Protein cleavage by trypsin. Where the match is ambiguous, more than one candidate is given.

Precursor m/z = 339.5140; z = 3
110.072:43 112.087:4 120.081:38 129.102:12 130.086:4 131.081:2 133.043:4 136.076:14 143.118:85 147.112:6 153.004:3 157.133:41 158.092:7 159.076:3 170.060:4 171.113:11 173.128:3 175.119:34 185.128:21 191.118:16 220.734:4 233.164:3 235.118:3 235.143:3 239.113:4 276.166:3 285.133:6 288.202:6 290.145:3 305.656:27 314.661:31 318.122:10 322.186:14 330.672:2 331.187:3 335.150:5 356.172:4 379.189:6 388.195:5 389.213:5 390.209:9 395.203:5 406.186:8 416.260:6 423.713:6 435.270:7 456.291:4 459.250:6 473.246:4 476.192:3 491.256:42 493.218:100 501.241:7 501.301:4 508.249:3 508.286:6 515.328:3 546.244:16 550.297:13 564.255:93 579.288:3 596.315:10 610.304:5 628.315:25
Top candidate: GIAFHTNTR (near certain, 99%)
Theoretical neutral mass: 1015.5199 Da
Precursor error: +0.2 ppm
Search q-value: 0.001
Observed mass: 1015.520 Da
Stretches of unproven order: G1-I2
Peak identities: 175.12 y1, 276.17 y2, 390.21 y3, 491.26 y4, 628.32 y5, 314.66 y5^2, 388.20 y6^2, 423.71 y7^2, 171.11 b2, 389.21 b4, 158.09 y1-17, 473.25 y4-18, 610.30 y5-18, 305.66 y5-18^2, 379.19 y6-18^2, 143.12 a2, 157.13 IA-28 internal, 185.13 IA internal, 239.11 HT internal, 285.13 FH internal, 356.17 AFH internal, 110.07 imm H, 112.09 imm R-17, 120.08 imm F